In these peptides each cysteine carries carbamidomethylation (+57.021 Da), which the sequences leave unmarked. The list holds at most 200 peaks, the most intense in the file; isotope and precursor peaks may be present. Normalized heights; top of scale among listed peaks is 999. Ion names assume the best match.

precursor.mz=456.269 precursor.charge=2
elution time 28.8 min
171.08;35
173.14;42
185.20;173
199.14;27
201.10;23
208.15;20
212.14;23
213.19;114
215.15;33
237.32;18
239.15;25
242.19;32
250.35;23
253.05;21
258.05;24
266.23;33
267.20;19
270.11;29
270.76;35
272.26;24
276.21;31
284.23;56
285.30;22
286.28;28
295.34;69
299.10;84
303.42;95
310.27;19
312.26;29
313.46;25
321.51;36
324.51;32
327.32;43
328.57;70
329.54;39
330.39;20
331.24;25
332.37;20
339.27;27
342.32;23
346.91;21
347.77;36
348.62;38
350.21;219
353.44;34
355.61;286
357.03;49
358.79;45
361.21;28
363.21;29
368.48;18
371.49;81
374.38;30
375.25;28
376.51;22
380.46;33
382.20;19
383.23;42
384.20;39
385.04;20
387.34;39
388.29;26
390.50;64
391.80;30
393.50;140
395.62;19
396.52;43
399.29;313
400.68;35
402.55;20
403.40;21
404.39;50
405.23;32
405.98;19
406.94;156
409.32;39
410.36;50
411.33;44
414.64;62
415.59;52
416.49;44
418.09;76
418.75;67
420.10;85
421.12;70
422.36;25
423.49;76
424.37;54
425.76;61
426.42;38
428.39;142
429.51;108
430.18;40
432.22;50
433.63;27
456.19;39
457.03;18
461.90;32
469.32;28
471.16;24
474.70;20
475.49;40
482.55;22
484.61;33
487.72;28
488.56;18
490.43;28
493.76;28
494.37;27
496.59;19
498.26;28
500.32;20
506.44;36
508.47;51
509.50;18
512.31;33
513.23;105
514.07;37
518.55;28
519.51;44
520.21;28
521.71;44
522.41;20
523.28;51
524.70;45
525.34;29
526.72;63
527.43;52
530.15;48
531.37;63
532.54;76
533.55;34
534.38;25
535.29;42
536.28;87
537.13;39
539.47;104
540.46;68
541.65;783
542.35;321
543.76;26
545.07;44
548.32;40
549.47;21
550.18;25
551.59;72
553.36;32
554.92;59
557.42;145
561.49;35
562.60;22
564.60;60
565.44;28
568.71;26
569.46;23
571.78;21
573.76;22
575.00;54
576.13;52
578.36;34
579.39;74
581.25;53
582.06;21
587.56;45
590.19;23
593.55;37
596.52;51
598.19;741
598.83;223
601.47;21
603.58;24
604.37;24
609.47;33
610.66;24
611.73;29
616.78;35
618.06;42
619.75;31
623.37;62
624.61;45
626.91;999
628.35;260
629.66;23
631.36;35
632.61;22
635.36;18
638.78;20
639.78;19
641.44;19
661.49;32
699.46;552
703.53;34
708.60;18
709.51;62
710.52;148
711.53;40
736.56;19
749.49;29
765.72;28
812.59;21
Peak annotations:
mz,ion
371.49,y3+
557.42,y5+
699.46,y7+
350.21,y7++
406.94,y8++
213.19,b2+
541.65,b6+
539.47,y5-H2O+
185.20,a2+
628.35,y6+ or b7+
Proposed sequence: VLAAVSSHK [0.98]
Elemental formula: C40H70N12O12
Monoisotopic mass: 910.5236 Da
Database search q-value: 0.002

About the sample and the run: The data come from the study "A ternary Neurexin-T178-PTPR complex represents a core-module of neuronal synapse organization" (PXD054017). The study covers Mus musculus and Rattus norvegicus. Conditions of this sample: material: brain membrane fraction; treatment: affinity purification with anti-XKR6; method: Orbitrap Elite, CID top10. Enzyme used for proteolysis: trypsin. Fragment m/z values are accurate only to about 0.5.